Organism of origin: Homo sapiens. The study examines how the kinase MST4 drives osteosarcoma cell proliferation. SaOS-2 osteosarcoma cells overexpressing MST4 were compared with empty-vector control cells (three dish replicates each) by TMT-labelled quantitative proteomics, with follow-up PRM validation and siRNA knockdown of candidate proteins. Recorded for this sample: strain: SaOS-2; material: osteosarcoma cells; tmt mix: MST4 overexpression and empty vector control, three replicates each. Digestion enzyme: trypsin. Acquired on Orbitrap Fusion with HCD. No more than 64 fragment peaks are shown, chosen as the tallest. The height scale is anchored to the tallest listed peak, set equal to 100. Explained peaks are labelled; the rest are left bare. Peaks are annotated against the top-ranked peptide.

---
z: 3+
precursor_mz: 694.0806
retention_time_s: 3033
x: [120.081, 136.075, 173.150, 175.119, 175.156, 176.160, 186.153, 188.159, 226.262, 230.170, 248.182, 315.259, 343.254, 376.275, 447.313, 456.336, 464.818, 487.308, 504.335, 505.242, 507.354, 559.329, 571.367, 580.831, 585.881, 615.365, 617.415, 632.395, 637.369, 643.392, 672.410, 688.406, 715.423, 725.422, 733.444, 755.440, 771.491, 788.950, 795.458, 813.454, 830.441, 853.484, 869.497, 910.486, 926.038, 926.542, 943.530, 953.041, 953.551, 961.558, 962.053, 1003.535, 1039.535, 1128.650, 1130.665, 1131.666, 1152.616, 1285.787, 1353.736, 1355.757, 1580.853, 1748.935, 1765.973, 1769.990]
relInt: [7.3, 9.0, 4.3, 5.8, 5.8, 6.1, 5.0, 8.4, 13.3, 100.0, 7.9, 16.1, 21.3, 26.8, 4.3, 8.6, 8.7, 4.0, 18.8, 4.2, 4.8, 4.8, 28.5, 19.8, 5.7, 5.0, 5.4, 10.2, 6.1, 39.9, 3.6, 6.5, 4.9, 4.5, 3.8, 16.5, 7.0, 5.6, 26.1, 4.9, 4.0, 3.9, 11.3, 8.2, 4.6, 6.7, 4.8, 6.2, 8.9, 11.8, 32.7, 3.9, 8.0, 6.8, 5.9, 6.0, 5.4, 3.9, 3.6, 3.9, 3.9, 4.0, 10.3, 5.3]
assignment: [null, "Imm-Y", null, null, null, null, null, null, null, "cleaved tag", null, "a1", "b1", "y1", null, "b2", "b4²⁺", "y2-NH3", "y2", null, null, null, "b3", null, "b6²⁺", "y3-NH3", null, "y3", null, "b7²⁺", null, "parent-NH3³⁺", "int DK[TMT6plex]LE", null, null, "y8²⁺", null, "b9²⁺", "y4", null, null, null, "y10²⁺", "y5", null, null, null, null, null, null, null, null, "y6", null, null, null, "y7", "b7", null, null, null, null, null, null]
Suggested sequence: [TMT6plex]-ILDK[TMT6plex]LEDYQQK[TMT6plex] (prob. 99%)
Modified residues: a TMT 6/10/11-plex tag on the N-terminus, a TMT 6/10/11-plex tag on K4 and a TMT 6/10/11-plex tag on K11
Elemental formula: C86[13C]12H161N18[15N]3O27
Calculated mass: 2079.2184 Da
Error: +0.7 ppm
Matched intensity: 59%
Bonds covered: 10 of 10
Organism: Homo sapiens
Precursor neutral mass: 2079.220 Da